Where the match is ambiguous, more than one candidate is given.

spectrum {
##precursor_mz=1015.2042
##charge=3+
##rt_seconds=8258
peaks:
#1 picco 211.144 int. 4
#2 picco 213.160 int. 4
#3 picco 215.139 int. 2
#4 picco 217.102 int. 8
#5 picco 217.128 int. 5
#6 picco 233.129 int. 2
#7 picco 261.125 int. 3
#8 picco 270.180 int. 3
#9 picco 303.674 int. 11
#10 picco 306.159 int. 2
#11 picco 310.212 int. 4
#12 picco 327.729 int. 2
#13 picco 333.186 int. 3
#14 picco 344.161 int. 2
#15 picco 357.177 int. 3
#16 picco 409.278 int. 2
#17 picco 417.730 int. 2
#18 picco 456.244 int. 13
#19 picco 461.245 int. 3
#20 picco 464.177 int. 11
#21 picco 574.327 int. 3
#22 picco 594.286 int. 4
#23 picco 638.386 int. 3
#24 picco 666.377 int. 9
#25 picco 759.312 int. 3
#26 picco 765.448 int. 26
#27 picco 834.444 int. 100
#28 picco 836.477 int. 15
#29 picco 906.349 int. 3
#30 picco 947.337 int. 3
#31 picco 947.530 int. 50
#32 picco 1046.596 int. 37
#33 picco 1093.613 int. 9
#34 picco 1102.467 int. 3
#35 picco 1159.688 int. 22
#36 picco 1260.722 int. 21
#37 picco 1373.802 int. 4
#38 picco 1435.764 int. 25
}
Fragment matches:
y3: 333.19
y4: 461.25
y5: 574.33
y7: 834.44
y7^2: 417.73
y8: 947.53
y9: 1046.60
y10: 1159.69
y11: 1260.72
y12: 1373.80
b2: 213.16
b3: 270.18
b5: 456.24
b7: 666.38
b8: 765.45
b9: 836.48
b12: 1093.61
a7: 638.39
internal PL: 211.14
internal LT: 215.14
internal M[+15.9949]L-CO: 233.13
internal M[+15.9949]L: 261.13
internal PLV: 310.21
internal LGAD: 357.18
Putative peptide: VLGADPLVASGIGEEDM[+15.9949]LTLVLPYIQSAR (high, 99%)
Modifications: oxidation on M17 | Monoisotopic mass: 3042.5947 Da | Precursor error: -1.3 ppm | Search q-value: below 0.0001 | From protein: Dipeptidase (IGS65_001815, A0AAX1K648) | Observed mass: 3042.591 Da | Order not shown by the fragments: V1-L2, A4-D5, P6-L7, S10-I12, G13-M17, P23-Y24, S27-R29

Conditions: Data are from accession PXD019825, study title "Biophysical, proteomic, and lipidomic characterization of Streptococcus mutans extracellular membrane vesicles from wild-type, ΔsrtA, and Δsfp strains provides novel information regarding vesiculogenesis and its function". Sample species: Streptococcus mutans serotype C. Proteins were subjected to digestion with trypsin. MS/MS acquired on Q Exactive HF.